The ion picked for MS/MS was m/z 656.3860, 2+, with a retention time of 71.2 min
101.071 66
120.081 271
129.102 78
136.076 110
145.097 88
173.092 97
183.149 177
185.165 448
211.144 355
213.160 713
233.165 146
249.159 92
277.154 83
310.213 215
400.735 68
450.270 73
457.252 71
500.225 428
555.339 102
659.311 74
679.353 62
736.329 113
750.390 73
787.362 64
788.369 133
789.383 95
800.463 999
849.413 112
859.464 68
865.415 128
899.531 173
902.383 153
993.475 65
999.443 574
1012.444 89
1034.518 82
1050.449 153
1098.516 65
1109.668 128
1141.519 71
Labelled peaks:
y8	800.463
y8²⁺	400.735
y9	899.531
y9²⁺	450.270
y11	1109.668
y11²⁺	555.339
int(PIV)	310.213
Top candidate: TTPIVPAGSLSIR (confidence 90%)
Theoretical neutral mass: 1310.7558 Da
Error: +1.3 ppm
Bond coverage: 3 of 12
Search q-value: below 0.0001
Observed mass: 1310.757 Da
Order not shown by the fragments: P3-I4, P6-R13

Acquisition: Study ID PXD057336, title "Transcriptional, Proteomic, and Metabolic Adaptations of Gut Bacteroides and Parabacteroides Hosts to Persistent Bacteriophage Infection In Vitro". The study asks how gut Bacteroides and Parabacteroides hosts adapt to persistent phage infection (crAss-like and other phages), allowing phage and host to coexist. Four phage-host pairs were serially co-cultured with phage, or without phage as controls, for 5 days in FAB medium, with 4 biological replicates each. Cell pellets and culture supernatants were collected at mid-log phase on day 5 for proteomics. Cleaved with trypsin. The measurements used Orbitrap Exploris 480 as the mass spectrometer and HCD for fragmentation.